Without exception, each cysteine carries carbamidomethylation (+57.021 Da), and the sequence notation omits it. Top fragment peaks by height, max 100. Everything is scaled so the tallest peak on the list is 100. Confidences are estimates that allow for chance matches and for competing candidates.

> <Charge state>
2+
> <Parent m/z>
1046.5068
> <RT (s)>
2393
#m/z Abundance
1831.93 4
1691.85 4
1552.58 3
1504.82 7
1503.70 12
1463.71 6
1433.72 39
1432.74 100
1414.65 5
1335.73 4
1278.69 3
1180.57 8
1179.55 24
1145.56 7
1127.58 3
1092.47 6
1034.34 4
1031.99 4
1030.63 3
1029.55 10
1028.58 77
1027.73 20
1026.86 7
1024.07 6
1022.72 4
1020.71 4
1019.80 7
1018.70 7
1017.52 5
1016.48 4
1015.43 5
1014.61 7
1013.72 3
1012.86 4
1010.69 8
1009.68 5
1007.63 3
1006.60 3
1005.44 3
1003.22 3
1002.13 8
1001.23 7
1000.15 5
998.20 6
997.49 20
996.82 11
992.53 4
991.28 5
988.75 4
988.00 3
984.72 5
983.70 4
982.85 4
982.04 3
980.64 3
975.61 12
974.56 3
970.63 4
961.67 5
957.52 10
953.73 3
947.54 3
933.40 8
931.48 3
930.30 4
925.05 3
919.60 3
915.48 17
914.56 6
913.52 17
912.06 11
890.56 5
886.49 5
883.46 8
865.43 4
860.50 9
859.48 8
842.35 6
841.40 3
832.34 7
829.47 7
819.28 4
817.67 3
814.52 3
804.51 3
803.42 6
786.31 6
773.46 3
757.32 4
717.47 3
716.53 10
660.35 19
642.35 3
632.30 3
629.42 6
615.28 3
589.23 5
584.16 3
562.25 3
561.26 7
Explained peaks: 629.42 = y6; 716.53 = y7 +S; 803.42 = y8 +S; 890.56 = y9 +S; 1092.47 = y11 +TT; 1179.55 = y12 +S; 1278.69 = y13 +V; 1335.73 = y14 +G; 1432.74 = y15 +P; 1503.70 = y16 +A; 1691.85 = y18 +GM; 912.06 = y19++ +M; 589.23 = b6; 660.35 = b7 +A; 757.32 = b8 +P; 814.52 = b9 +G; 913.52 = b10 +V; 1463.71 = b16; 1831.93 = b20; 974.56 = y10-NH3; 1414.65 = y15-H2O; 642.35 = b7-H2O; 561.26 = a6; 632.30 = a7; 717.47 = y7 isotope; 804.51 = y8 isotope; 914.56 = b10 isotope; 1180.57 = y12 isotope; 1433.72 = y15 isotope; 1504.82 = y16 isotope
Ranked matches:
* AVVMGMAPGVSTTSSSPDGVNK - 0.99
Monoisotopic mass: 2090.9976 Da | Intensity explained: 42% | Backbone bonds with an ion: 13 of 21 | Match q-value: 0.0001 | Protein match: Uncharacterized protein (CHLRE_12g522450v5, A8J5T5) | Protein positions: 787-808 | Measured neutral mass: 2090.999 Da | Residues the ladder does not order: A1-V3, G5-M6, P17-V20, N21-K22

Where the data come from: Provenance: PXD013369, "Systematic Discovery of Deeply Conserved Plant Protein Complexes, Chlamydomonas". Material from Chlamydomonas reinhardtii was analysed. The sample: run type: fraction series; material: whole cells; fraction: 50. Cleavage enzyme: trypsin. Fragmentation used: CID. Fragments were measured at unit resolution, so match them within 0.5 m/z.